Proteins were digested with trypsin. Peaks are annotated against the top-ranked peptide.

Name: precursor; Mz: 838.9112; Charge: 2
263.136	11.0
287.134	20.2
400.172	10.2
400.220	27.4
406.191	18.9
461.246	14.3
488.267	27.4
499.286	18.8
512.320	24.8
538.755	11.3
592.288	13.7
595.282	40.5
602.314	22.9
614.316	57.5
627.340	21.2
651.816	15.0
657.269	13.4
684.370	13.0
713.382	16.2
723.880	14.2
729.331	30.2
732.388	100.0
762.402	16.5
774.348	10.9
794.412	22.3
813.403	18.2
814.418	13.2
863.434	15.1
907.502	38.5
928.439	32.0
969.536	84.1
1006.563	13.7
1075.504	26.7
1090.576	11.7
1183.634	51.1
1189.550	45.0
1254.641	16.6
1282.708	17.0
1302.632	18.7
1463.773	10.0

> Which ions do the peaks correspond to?
488.267  y5+
512.320  b4+
595.282  b10++
602.314  y6+
627.340  b5+
651.816  b11++
684.370  b6+
729.331  b13-NH3++
813.403  b7+
928.439  b8+
1075.504  b9+
1189.550  b10+
1302.632  b11+

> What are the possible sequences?
RLLEDGEDFNLGDAL (99%)

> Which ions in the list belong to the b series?
b4, b5, b6, b7, b8, b9, b10 and b11.